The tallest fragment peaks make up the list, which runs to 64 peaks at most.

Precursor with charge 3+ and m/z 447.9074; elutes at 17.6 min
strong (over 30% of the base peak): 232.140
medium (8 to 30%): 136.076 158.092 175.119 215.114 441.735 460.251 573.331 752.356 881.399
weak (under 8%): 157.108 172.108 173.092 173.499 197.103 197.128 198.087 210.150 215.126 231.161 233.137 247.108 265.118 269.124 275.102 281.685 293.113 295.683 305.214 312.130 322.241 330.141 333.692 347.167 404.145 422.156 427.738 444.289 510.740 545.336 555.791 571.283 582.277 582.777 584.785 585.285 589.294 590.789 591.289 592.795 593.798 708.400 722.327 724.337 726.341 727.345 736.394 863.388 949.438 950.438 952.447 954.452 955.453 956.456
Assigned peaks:
136.076 imm. Y
157.108 y1-H2O
158.092 y1-NH3
175.119 y1
197.103 y5+++
215.114 y2-NH3
231.161 b1++
232.140 y2
265.118 internal EY-CO
275.102 internal EY-H2O
293.113 internal EY
295.683 b2++
305.214 intact tag
330.141 y3-NH3
347.167 y3
404.145 internal EYE-H2O
422.156 internal EYE
441.735 b4++
460.251 y4
555.791 b6++
571.283 y5-H2O
573.331 b2-NH3
589.294 y5
736.394 b3-NH3
752.356 y6
863.388 y7-H2O
881.399 y7
Best candidate: [+304.2071]-REYEIDGR (very high)
Mods: a TMTpro tag on the N-terminus
Calculated monoisotopic mass: 1340.7009 Da
Intensity explained: 71%
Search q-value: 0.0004
Stretches of unproven order: none

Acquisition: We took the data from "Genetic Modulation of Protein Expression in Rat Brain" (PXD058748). Species sampled: Rattus norvegicus. Experimental condition: material: whole brain. Protease for the digest: trypsin. Acquired on Orbitrap Fusion with HCD.